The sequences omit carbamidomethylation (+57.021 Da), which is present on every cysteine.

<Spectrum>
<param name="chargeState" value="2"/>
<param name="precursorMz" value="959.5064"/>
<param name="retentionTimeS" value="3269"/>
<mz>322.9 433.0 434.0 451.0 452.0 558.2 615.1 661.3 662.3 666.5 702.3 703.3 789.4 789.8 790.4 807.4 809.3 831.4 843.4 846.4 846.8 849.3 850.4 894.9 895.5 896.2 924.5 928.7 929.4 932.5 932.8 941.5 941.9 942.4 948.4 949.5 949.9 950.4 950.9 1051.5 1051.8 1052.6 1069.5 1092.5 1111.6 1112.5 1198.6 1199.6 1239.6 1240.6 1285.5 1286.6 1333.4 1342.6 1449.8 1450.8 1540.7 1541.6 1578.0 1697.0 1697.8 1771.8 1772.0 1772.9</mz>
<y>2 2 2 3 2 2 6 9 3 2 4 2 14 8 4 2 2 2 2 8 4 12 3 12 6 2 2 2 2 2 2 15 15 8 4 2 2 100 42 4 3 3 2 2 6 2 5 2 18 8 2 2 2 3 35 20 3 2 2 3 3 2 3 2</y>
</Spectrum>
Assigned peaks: 558.2 -> y6, 615.1 -> y7 +G, 702.3 -> y8 +S, 849.3 -> y9 +F, 948.4 -> y10 +V, 1111.6 -> y11 +Y, 1239.6 -> y13 +GA, 1449.8 -> y15 +PI, 1578.0 -> y16 +K, 846.4 -> y17^2 +N, 894.9 -> y18^2 +P, 807.4 -> b8, 1069.5 -> b10 +YV, 831.4 -> y9-H2O, 451.0 -> b4-H2O, 661.3 -> b6-H2O, 1051.5 -> b10-H2O, 1198.6 -> b11-H2O, 1285.5 -> b12-H2O, 1286.6 -> b12-NH3, 1342.6 -> b13-H2O, 1540.7 -> b15-H2O, 1697.0 -> b17-H2O, 789.4 -> b8-H2O or y16^2, 950.4 -> precursor-H2O^2, 703.3 -> y8 13C, 850.4 -> y9 13C, 949.5 -> y10 13C, 1112.5 -> y11 13C, 1240.6 -> y13 13C, 1450.8 -> y15 13C
Leading candidate: EPNKPIGAYVFSGPTGVGK
Probability: 99%
Modified residues: none
Chemical formula: C88H136N22O26
Theoretical neutral mass: 1916.9996 Da
Error: -0.7 ppm
Matched intensity: 66%
Backbone bonds with an ion: 11 of 18
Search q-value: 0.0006
Precursor neutral mass: 1916.998 Da
Stretches of unproven order: P5-I6, G7-A8, P14-K19

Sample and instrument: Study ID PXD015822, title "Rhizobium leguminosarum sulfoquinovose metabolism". The sample was obtained from Rhizobium cf. leguminosarum. The sample: material: whole cell lysate; treatment: sulfoquinovose. Digestion was done with trypsin. Instrument and fragmentation method: LTQ Orbitrap Elite, CID. The fragment scans are low resolution (about ±0.5 m/z).